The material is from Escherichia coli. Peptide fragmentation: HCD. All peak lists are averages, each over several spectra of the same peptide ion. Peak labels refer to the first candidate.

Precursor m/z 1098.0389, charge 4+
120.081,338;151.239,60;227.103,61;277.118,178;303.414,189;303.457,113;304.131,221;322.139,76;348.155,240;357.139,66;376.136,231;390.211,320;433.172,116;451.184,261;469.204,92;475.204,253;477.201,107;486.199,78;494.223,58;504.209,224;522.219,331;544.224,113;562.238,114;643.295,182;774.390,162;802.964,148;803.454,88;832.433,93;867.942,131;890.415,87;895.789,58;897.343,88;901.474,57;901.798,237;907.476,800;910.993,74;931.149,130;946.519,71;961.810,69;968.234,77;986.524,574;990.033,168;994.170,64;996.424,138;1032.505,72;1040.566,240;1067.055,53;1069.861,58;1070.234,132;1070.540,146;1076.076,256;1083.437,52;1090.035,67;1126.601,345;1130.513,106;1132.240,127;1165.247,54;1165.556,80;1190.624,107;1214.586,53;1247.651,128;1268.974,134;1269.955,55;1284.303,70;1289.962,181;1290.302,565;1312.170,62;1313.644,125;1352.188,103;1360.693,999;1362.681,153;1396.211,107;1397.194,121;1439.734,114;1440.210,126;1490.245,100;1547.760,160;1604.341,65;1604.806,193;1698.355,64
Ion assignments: {"y4": 390.21, "y8": 832.43, "y10": 986.52, "y15^2": 802.96, "y17^2": 910.99, "y18^2": 946.52, "y19^2": 990.03, "y20^2": 1040.57, "y21^2": 1076.08, "y22^2": 1126.60, "y23^2": 1190.62, "y24^2": 1247.65, "y25^2": 1312.17, "y26^2": 1360.69, "y26^3": 907.48, "y27^2": 1396.21, "y27^3": 931.15, "y28^2": 1439.73, "y29^2": 1490.25, "y30^2": 1547.76, "y31^2": 1604.34, "y31^3": 1069.86, "y37^3": 1289.96, "y38^3": 1313.64, "b3": 322.14, "b4": 451.18, "b5": 522.22, "b8": 897.34, "b9": 996.42, "b10": 1083.44, "y21-H2O^2": 1067.06, "y26-NH3^2": 1352.19, "b3-H2O": 304.13, "b4-H2O": 433.17, "b5-H2O": 504.21, "a5": 494.22, "internal PE": 227.10, "internal FE": 277.12, "internal FEA": 348.16, "internal PM[Oxidation]M": 376.14, "internal PENQ": 469.20, "internal PM[Oxidation]MV": 475.20, "internal PM[Oxidation]MVS": 562.24, "imm. F": 120.08, "y15^2+i": 803.45, "y37^3+i": 1290.30}
Sequence: SSFEAPM[Oxidation]MVSVIDTSAPENQTATSATDLLRHVPGITLDGTGR
Probability correct: 50%
Lower-ranked matches: SSFEAPMM[Oxidation]VSVIDTSAPENQTATSATDLLRHVPGITLDGTGR, probability 50%
Localization is not certain.